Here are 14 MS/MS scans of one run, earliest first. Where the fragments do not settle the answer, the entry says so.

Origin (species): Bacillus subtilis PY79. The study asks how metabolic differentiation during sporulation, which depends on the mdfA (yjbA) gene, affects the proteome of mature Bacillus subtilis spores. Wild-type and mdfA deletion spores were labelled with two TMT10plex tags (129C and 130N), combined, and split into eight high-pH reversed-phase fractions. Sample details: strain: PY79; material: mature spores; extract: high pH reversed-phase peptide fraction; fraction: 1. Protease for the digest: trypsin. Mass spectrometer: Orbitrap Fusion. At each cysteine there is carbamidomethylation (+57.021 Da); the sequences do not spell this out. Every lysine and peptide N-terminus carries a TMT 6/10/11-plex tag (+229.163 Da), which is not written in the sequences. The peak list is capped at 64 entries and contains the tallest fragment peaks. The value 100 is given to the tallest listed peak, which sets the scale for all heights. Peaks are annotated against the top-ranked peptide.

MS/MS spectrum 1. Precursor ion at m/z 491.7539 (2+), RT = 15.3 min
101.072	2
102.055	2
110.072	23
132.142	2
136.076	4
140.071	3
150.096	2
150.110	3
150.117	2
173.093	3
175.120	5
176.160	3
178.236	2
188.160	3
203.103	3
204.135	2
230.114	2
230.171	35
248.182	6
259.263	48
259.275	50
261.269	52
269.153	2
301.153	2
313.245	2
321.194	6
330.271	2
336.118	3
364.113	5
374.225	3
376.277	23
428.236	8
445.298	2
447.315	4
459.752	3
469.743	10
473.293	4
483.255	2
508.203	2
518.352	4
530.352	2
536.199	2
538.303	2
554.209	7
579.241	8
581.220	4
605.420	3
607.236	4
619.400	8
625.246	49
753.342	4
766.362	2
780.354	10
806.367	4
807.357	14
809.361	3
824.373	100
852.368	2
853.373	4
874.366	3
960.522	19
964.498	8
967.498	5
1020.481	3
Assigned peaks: no assignments
Peptide matches: none found

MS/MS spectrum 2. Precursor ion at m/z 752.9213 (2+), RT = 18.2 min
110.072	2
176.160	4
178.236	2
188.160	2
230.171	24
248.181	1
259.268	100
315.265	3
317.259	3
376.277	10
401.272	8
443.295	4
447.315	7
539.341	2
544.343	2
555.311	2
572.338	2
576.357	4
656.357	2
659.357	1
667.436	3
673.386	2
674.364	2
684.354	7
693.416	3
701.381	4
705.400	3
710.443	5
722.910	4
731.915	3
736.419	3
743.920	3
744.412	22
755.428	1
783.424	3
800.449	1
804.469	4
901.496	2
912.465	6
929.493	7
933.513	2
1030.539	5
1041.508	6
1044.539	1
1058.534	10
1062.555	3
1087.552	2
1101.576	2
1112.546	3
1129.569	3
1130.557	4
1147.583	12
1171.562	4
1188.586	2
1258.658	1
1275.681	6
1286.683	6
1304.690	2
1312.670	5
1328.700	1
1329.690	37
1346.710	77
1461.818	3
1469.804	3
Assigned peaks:
376.28  y1
447.32  y2
576.36  y3
705.40  y4
804.47  y5
933.51  y6
1062.56  y7
443.30  b2
572.34  b3
701.38  b4
800.45  b5
929.49  b6
1058.53  b7
1129.57  b8
1044.54  y7-H2O
555.31  b3-NH3
684.35  b4-NH3
783.42  b5-NH3
912.47  b6-NH3
1041.51  b7-NH3
1112.55  b8-NH3
544.34  a3
673.39  a4
901.50  a6
1030.54  a7
1101.58  a8
743.92  p-H2O^2
744.41  p-NH3^2
230.17  tag ion
Peptide matches: {"GREEVEEAK": "99%"}
Calculated mass: 1503.8299 Da
Cleavages seen: 7 of 8
Residues whose order the peaks leave open: G1-R2

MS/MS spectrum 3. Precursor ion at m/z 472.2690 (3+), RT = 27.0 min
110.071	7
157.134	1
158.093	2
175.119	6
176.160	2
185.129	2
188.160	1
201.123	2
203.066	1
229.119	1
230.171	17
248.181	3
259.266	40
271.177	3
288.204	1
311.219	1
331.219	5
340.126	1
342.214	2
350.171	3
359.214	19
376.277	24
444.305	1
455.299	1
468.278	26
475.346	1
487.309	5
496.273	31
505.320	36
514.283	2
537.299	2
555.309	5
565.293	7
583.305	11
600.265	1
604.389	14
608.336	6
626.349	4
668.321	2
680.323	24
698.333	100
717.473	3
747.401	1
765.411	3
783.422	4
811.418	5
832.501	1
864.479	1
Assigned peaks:
376.28  y1
505.32  y2
604.39  y3
717.47  y4
832.50  y5
359.21  b1
496.27  b2
583.31  b3
698.33  b4
811.42  b5
487.31  y2-H2O
565.29  b3-H2O
680.32  b4-H2O
331.22  a1
468.28  a2
555.31  a3
783.42  a5
201.12  int(DL-CO)
203.07  int(SD)
229.12  int(DL)
340.13  int(HSD)
110.07  imm(H)
230.17  tag ion
Peptide matches: {"EHSDLVEK": "99%"}
Calculated mass: 1413.7869 Da
Cleavages seen: 7 of 7
Residues whose order the peaks leave open: none

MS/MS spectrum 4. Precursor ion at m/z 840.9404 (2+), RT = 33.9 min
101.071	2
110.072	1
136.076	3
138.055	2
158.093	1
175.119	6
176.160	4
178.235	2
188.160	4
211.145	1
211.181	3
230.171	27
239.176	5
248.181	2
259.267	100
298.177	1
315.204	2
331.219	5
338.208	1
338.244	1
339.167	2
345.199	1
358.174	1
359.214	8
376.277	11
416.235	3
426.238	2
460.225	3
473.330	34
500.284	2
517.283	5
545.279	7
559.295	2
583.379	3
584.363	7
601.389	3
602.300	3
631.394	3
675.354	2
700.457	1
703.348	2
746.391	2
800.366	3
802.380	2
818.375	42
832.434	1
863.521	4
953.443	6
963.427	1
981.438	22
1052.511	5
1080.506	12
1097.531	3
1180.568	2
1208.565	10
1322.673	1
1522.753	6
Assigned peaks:
376.28  y1
473.33  y2
601.39  y3
700.46  y4
863.52  y5
1322.67  y10
359.21  b1
416.24  b2
545.28  b3
602.30  b4
703.35  b5
818.38  b6
981.44  b7
1080.51  b8
1208.57  b9
583.38  y3-H2O
584.36  y3-NH3
800.37  b6-H2O
963.43  b7-H2O
331.22  a1
517.28  a3
675.35  a5
953.44  a7
1052.51  a8
1180.57  a9
832.43  p-NH3^2
101.07  imm(Q)
136.08  imm(Y)
230.17  tag ion
Peptide matches: {"EGEGTDYVQPK": "90%"}
Calculated mass: 1679.8772 Da
Cleavages seen: 10 of 10
Residues whose order the peaks leave open: none

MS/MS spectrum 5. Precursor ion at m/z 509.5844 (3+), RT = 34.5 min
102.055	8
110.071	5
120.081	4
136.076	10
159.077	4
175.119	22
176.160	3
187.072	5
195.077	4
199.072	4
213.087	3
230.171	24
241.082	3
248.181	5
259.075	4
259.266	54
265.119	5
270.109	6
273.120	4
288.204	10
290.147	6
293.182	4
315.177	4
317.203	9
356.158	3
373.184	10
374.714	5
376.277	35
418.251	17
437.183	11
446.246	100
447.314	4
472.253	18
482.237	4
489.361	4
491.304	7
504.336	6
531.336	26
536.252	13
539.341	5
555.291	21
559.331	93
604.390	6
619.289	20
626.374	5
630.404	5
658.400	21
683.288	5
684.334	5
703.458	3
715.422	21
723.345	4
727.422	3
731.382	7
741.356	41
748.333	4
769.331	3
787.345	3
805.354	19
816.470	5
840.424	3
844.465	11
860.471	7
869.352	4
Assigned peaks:
175.12  y1
290.15  y2
437.18  y3
536.25  y4
683.29  y5
869.35  y7
317.20  b1
446.25  b2
559.33  b3
658.40  b4
715.42  b5
844.47  b6
273.12  y2-NH3
373.18  y3-CH4SO
472.25  y4-CH4SO
619.29  y5-CH4SO
748.33  y6-CH4SO
805.35  y7-CH4SO
418.25  a2
531.34  a3
630.40  a4
816.47  a6
159.08  int(GE-CO)
187.07  int(GE)
102.06  imm(E)
230.17  tag ion
Peptide matches: {"SELVGEM[Oxidation]VM[Oxidation]DR": "99%"}
Calculated mass: 1525.7319 Da
Cleavages seen: 10 of 10
Residues whose order the peaks leave open: none

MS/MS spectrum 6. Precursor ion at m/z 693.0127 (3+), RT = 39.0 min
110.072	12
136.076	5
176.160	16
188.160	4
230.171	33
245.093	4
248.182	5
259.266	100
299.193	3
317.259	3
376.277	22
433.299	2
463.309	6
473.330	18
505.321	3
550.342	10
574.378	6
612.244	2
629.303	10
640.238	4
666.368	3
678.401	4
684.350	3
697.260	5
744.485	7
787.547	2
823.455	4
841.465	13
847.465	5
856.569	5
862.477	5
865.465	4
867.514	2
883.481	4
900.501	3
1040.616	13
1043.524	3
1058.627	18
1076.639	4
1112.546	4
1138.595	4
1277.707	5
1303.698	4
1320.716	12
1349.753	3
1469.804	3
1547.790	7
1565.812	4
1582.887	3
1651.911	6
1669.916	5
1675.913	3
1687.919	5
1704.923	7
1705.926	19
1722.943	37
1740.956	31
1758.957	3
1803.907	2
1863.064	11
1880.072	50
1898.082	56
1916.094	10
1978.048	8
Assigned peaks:
376.28  y1
463.31  y2
550.34  y3
678.40  y4
841.47  y5
867.51  b3
823.46  y5-H2O
1112.55  y8-H3PO4
1469.80  y9-H3PO4
1582.89  y10-H3PO4
856.57  b4-H3PO4
1138.60  b6-H3PO4
136.08  imm(Y)
230.17  tag ion
Peptide matches: {"S[Phospho]LKSS[Phospho]DYQSSK": "50%", "S[Phospho]LKS[Phospho]SDYQSSK": "35%"}

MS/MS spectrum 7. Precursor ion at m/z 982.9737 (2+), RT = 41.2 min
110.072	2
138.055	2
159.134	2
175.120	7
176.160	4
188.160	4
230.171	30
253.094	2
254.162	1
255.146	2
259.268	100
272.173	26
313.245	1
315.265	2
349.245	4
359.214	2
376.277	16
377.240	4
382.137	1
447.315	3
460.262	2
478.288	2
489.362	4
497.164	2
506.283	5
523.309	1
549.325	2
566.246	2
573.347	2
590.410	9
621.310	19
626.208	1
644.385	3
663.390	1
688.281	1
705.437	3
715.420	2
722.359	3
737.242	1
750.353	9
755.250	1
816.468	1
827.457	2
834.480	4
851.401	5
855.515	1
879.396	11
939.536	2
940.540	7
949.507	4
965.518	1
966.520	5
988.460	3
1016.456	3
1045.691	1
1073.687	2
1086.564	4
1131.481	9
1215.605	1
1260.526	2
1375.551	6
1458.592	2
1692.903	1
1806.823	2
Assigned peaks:
376.28  y1
489.36  y2
590.41  y3
705.44  y4
834.48  y5
949.51  y6
1086.56  y7
1215.61  y8
377.24  b1
506.28  b2
621.31  b3
750.35  b4
879.40  b5
1016.46  b6
1131.48  b7
566.25  b7^2
1260.53  b8
1375.55  b9
688.28  b9^2
816.47  y5-H2O
1458.59  b10-H2O
349.25  a1
478.29  a2
722.36  a4
851.40  a5
988.46  a6
382.14  int(EHD)
497.16  int(HDED)
110.07  imm(H)
230.17  tag ion
Peptide matches: {"FEDEEHDEDTIK": "99%"}
Calculated mass: 1963.9417 Da
Cleavages seen: 11 of 11
Residues whose order the peaks leave open: none

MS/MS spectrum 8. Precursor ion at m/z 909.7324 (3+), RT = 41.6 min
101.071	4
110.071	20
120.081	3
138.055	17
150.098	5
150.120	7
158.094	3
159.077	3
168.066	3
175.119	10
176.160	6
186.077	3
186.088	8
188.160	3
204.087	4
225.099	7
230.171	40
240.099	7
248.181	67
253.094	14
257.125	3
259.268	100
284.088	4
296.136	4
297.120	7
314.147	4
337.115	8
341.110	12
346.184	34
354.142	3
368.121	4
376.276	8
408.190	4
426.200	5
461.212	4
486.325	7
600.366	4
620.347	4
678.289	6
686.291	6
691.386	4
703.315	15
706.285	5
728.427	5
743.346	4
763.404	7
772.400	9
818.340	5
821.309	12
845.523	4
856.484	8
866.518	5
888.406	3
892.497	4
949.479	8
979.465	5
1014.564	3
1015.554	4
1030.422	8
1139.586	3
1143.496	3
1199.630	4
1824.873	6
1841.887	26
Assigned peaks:
175.12  y1
346.18  y3
461.21  y4
703.32  y6
818.34  y7
158.09  y1-NH3
686.29  y6-NH3
101.07  imm(Q)
110.07  imm(H)
230.17  tag ion
Peptide matches: {"QGDGIDHDGPVSELMEDQNDGNR": "60%"}

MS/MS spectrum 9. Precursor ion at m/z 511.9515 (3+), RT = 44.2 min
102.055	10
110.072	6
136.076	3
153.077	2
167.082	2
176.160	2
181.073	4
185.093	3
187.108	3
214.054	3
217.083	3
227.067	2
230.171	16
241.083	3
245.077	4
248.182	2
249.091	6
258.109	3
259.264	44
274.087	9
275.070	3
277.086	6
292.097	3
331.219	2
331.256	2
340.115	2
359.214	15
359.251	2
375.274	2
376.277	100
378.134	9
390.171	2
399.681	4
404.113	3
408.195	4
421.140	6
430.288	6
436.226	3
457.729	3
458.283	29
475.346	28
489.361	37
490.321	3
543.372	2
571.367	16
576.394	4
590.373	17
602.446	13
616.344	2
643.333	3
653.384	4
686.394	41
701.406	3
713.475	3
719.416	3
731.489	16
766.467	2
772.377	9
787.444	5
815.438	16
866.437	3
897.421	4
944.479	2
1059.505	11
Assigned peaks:
376.28  y1
475.35  y2
590.37  y3
719.42  y4
359.21  b1
458.28  b2
571.37  b3
686.39  b4
815.44  b5
944.48  b6
1059.51  b7
359.25  y1-NH3
701.41  y4-H2O
331.22  a1
430.29  a2
543.37  a3
787.44  a5
217.08  int(DE-CO)
227.07  int(DE-H2O)
245.08  int(DE)
102.06  imm(E)
230.17  tag ion
Peptide matches: {"EVIDEEDVK": "99%"}
Calculated mass: 1532.8339 Da
Cleavages seen: 8 of 8
Residues whose order the peaks leave open: none

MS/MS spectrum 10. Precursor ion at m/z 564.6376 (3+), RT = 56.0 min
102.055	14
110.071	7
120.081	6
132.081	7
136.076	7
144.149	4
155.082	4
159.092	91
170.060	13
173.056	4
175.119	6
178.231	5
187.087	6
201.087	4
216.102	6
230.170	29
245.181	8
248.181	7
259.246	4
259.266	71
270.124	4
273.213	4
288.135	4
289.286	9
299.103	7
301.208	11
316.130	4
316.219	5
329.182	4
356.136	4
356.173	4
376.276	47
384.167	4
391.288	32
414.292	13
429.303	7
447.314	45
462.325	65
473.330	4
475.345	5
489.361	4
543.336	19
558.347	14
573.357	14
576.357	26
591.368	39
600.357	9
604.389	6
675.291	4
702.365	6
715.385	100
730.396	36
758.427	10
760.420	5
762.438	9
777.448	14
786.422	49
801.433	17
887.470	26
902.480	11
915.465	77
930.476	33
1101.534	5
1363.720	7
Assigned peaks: no assignments
Peptide matches: unknown

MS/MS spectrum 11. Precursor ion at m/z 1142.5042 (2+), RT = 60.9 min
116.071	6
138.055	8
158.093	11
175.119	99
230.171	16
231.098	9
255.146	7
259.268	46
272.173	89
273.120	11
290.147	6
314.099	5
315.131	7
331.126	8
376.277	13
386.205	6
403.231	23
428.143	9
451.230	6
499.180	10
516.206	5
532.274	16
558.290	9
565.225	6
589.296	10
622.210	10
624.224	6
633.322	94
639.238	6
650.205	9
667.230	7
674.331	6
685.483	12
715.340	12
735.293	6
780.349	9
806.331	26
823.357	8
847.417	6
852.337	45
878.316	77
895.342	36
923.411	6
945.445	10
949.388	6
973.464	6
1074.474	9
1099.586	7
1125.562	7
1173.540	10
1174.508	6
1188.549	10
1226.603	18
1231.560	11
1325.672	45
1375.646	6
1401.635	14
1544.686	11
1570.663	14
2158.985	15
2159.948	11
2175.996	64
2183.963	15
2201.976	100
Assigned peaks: no assignments
Peptide matches: unknown

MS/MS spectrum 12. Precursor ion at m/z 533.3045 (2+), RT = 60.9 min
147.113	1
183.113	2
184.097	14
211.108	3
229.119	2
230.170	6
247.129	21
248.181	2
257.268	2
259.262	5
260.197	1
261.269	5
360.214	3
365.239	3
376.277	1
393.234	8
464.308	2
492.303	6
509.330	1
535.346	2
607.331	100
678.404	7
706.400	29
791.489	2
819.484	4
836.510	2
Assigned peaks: no assignments
Peptide matches: unidentified

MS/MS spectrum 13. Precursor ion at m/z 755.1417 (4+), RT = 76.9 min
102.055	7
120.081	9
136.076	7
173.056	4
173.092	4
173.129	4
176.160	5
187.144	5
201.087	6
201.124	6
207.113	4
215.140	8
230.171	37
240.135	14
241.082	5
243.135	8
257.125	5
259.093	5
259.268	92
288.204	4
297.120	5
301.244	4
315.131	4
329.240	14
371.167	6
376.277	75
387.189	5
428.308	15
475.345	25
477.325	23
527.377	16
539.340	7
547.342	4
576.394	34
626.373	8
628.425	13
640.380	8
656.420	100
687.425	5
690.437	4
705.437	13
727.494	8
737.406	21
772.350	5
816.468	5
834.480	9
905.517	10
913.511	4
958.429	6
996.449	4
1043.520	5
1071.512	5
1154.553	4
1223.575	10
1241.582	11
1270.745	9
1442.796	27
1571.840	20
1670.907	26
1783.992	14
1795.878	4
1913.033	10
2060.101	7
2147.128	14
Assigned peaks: no assignments
Peptide matches: not identified

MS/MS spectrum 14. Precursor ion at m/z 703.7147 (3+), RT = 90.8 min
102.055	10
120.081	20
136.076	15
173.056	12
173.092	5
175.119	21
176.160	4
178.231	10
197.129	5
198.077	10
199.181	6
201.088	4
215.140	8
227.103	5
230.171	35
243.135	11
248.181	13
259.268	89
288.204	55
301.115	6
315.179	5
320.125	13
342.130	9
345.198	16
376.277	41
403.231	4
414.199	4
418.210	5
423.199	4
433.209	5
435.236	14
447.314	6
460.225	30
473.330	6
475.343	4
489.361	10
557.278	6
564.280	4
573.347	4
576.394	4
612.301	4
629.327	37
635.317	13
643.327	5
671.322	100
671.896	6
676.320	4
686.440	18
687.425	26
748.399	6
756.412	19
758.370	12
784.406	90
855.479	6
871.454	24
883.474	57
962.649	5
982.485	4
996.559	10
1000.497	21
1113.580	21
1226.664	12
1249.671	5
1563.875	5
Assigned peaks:
175.12  y1
288.20  y2
403.23  y3
629.33  y5
758.37  y6
871.45  y7
1000.50  y8
1113.58  y9
1226.66  y10
345.20  b1
460.23  b2
557.28  b3
671.32  b4
784.41  b5
883.47  b6
996.56  b7
612.30  y5-NH3
982.49  y8-H2O
643.33  a4
756.41  a5
855.48  a6
215.14  int(LE-CO)
227.10  int(EP)
243.14  int(LE)
342.13  int(PED)
102.06  imm(E)
230.17  tag ion
Peptide matches: {"DDPNLVILEIEPEDIR": "99%"}
Calculated mass: 2108.1204 Da
Cleavages seen: 14 of 15
Residues whose order the peaks leave open: P12-E13